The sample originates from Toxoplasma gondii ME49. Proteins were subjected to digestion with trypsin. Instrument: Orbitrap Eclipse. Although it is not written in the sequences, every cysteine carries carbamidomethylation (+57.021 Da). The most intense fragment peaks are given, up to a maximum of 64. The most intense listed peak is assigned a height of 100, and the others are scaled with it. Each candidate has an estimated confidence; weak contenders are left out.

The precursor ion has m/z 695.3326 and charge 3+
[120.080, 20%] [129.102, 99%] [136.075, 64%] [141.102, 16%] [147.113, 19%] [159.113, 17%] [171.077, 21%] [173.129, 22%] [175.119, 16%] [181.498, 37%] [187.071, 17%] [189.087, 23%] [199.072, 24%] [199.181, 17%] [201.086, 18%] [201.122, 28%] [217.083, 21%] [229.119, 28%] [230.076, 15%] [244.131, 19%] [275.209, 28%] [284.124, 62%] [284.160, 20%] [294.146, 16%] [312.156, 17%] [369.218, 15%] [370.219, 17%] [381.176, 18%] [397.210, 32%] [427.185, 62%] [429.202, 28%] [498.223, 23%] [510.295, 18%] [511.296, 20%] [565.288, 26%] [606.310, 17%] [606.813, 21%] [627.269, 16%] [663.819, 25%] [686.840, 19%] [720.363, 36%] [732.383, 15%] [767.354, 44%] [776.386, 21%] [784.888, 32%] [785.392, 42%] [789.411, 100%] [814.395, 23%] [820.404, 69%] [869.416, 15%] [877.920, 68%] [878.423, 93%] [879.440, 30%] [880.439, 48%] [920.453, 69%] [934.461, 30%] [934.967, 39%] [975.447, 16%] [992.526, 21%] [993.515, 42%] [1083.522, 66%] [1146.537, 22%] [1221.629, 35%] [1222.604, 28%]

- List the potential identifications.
    ESLDAELDKYMGDDNIKK (prob. 99%)

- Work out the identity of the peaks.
  147.11 is y1; 275.21 is y2; 732.38 is y6; 789.41 is y7; 920.45 is y8; 1083.52 is y9; 606.31 is y10²⁺; 663.82 is y11²⁺; 720.36 is y12²⁺; 784.89 is y13²⁺; 820.40 is y14²⁺; 877.92 is y15²⁺; 934.46 is y16²⁺; 217.08 is b2; 129.10 is y1-H2O; 869.42 is y15-NH3²⁺; 199.07 is b2-H2O; 312.16 is b3-H2O; 427.19 is b4-H2O; 498.22 is b5-H2O; 627.27 is b6-H2O; 1146.54 is b10-H2O; 189.09 is a2; 173.13 is int(SL-CO); 187.07 is int(DA); 201.09 is int(AE); 201.12 is int(SL); 229.12 is int(LD); 230.08 is int(DN); 244.13 is int(DK); 429.20 is int(LDAE); 136.08 is imm. Y; 606.81 is y10²⁺ M+1; 785.39 is y13²⁺ M+1; 878.42 is y15²⁺ M+1; 934.97 is y16²⁺ M+1